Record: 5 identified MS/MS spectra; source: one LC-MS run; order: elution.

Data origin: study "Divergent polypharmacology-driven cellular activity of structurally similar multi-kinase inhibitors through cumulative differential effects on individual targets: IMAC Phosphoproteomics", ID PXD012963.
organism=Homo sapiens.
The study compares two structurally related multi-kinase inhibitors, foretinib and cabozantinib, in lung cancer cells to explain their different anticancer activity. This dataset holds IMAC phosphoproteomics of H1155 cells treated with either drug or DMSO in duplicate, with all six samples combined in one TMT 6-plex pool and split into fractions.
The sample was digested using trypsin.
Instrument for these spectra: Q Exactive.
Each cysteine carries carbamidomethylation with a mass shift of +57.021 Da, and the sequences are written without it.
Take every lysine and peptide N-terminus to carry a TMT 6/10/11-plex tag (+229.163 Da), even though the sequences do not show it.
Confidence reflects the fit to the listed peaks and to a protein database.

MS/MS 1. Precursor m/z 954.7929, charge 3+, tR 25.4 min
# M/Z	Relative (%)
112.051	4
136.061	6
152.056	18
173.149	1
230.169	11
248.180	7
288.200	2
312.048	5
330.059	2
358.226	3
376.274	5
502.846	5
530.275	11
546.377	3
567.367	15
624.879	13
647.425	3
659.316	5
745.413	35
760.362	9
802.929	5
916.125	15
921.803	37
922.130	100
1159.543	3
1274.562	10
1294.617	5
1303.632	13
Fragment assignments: y1 (376.274), y3 (546.377), y4 (647.425), y5^2+ (502.846), y6^2+ (567.367), y7^2+ (624.879), b1 (358.226), b3 (530.275), b4 (659.316), b5 (760.362), b9 (1159.543), b10 (1274.562), y10-H3PO4^2+ (745.413), y11-H3PO4^2+ (802.929), prec-H3PO4^3+ (921.803), whole tag (230.169), prec-H3PO4^3+ isotope (922.130)
ID: QGDETPSTNN[Deamidated]GS[Phospho]DDEKTGLK at M+1
Assignment confidence: 0.90
Competing matches: none found
Calculated mass: 2860.3584 Da
Species: Homo sapiens
Neutral mass: 2861.357 Da (M+1 peak)

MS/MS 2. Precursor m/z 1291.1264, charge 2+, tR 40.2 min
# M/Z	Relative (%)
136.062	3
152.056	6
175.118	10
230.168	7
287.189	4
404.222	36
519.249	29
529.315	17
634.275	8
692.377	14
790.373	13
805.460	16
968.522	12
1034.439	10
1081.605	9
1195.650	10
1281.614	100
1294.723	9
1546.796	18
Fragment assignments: y1 (175.118), y3 (404.222), y4 (519.249), y5 (634.275), y6 (790.373), y8 (1034.439), b1 (287.189), b3 (529.315), b4 (692.377), b5 (805.460), b6 (968.522), b7 (1081.605), b8 (1195.650), b9 (1294.723), b11 (1546.796), prec-H2O^2+ (1281.614), whole tag (230.168)
ID: GLEYLYLNVHDEDRDDQTR at M+1
Assignment confidence: 0.99
Competing matches: none found
Calculated mass: 2579.2455 Da
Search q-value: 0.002
Species: Homo sapiens
Neutral mass: 2580.238 Da (M+1 peak)

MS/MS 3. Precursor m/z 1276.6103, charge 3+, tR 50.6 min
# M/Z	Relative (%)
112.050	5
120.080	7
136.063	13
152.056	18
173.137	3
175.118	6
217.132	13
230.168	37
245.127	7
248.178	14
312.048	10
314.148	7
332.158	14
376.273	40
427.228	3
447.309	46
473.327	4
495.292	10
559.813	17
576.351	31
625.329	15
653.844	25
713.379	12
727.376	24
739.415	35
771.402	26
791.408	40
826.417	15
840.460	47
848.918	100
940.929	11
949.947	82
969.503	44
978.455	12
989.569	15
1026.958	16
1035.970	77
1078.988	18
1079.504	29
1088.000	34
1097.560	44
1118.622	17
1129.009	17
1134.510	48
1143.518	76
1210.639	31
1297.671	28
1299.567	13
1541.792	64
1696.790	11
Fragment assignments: y1 (376.273), y2 (447.309), y3 (576.351), y4 (739.415), y5 (840.460), y6 (969.503), y7 (1097.560), y8 (1210.639), y9 (1297.671), y11 (1541.792), y11^2+ (771.402), b4 (989.569), b4^2+ (495.292), b5 (1118.622), b5^2+ (559.813), b6^2+ (625.329), b7^2+ (653.844), b8^2+ (727.376), b9^2+ (791.408), b10^2+ (848.918), b12^2+ (949.947), b13^2+ (978.455), b14^2+ (1035.970), b16^2+ (1143.518), y12-H2O^2+ (826.417), b14-H2O^2+ (1026.958), b16-H2O^2+ (1134.510), PF-CO internal (217.132), PF internal (245.127), PFS-H2O internal (314.148), PFS internal (332.158), Imm-F (120.080), whole tag (230.168)
ID: CKLEEMGFQDSDGDSQPFSLQETYEAK at M+1
Assignment confidence: 0.90
Competing matches: CKLEEMGFQDSDGDSQ[Deamidated]PFSLQETYEAK, probability 0.05
Calculated mass: 3825.8322 Da
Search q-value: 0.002
Species: Homo sapiens
Neutral mass: 3826.809 Da (M+1 peak)

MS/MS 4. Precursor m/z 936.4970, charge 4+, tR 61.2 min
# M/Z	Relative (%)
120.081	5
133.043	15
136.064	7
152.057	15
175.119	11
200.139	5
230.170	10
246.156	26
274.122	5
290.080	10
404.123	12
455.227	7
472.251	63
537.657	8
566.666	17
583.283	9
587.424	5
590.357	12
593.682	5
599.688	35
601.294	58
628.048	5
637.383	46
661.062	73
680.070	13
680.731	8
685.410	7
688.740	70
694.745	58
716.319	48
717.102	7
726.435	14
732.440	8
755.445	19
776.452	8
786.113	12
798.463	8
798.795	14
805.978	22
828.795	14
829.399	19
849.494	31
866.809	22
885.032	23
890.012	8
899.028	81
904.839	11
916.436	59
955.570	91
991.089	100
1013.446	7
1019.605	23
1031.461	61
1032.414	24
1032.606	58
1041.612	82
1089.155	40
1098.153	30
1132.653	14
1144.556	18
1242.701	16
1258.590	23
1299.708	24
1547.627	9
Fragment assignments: y1 (175.119), y2 (246.156), y4 (472.251), y5 (601.294), y6 (716.319), y7 (829.399), y8 (916.436), y9 (1031.461), y10 (1144.556), y11 (1258.590), b1 (587.424), b7^2+ (805.978), b7^3+ (537.657), b8^2+ (849.494), b8^3+ (566.666), b9^2+ (899.028), b9^3+ (599.688), b10^2+ (955.570), b10^3+ (637.383), b11^2+ (991.089), b11^3+ (661.062), b12^2+ (1041.612), b12^3+ (694.745), b13^2+ (1098.153), b13^3+ (732.440), b15^2+ (1242.701), b15^3+ (828.795), b16^2+ (1299.708), b16^3+ (866.809), y4-NH3 (455.227), y5-H2O (583.283), y9-H2O (1013.446), b12-H2O^2+ (1032.606), b13-H2O^2+ (1089.155), LC internal (274.122), CE internal (290.080), CEN internal (404.123), Imm-C(cam) (133.043), whole tag (230.170)
ID: KYPNKYESVIATLCENLDSLDEPEAR at M+1
Assignment confidence: 0.99
Competing matches: none found
Calculated mass: 3740.9540 Da
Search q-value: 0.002
Species: Homo sapiens
Neutral mass: 3741.959 Da (M+1 peak)

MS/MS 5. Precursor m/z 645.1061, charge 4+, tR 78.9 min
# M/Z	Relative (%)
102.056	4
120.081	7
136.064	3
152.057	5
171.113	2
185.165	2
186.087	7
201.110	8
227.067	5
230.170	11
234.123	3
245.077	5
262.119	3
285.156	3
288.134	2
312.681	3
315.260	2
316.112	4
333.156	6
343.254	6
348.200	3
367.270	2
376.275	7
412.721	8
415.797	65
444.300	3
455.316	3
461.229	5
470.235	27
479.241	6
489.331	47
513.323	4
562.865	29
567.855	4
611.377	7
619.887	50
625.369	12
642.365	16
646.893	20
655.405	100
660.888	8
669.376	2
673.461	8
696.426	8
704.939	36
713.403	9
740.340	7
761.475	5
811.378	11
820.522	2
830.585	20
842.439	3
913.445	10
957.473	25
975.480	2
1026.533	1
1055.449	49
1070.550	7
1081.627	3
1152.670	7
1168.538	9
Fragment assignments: y1 (376.275), y2^2+ (367.270), y3 (830.585), y3^2+ (415.797), y4^2+ (489.331), y5^2+ (562.865), y6^2+ (619.887), y7^2+ (655.405), y8^2+ (704.939), y9^2+ (761.475), b1 (343.254), b2 (444.300), b4 (740.340), b5 (811.378), b7 (1055.449), b8 (1168.538), y6-NH3^2+ (611.377), y7-NH3^2+ (646.893), y8-NH3^2+ (696.426), b3-H3PO4 (513.323), b4-H3PO4 (642.365), b5-H3PO4 (713.403), b6-H3PO4 (842.439), b7-H3PO4 (957.473), b8-H3PO4 (1070.550), a1 (315.260), VA internal (171.113), AN internal (186.087), ED-H2O internal (227.067), NF-CO internal (234.123), ED internal (245.077), NF internal (262.119), VAN internal (285.156), AED internal (316.112), ANF internal (333.156), PK internal (455.316), Imm-E (102.056), Imm-F (120.081), whole tag (230.170)
ID: ITS[Phospho]EAEDLVANFFPKK at M+1
Assignment confidence: 0.95
Competing matches: none found
Calculated mass: 2575.3907 Da
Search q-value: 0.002
Species: Homo sapiens
Neutral mass: 2576.395 Da (M+1 peak)